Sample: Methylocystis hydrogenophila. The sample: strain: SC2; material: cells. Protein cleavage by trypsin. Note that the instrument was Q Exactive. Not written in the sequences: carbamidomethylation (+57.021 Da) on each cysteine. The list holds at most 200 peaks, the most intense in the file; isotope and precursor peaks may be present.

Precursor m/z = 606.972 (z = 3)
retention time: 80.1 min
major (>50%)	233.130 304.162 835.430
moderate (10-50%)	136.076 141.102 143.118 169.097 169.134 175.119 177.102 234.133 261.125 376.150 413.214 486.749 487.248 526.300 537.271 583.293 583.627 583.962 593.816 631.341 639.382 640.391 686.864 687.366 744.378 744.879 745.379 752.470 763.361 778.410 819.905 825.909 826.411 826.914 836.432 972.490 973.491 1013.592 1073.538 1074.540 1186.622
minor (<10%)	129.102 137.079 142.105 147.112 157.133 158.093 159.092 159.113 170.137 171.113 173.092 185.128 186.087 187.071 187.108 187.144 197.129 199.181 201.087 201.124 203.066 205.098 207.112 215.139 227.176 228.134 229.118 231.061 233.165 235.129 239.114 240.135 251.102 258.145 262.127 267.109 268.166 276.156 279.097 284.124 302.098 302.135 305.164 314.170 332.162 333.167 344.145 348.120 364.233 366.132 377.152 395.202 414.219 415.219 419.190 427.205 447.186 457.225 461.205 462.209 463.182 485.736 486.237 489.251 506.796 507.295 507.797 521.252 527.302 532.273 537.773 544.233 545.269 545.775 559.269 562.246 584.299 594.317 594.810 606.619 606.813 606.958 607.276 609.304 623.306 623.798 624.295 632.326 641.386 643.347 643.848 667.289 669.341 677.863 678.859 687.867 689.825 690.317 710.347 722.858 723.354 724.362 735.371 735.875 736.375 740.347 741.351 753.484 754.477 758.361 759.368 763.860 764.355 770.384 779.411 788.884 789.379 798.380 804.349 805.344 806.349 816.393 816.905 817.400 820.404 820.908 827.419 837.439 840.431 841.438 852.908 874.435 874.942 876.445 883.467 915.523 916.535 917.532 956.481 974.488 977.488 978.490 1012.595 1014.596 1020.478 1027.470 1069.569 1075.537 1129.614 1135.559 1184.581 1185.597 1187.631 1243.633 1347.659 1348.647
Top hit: no reliable match
Measured neutral mass: 1817.894 Da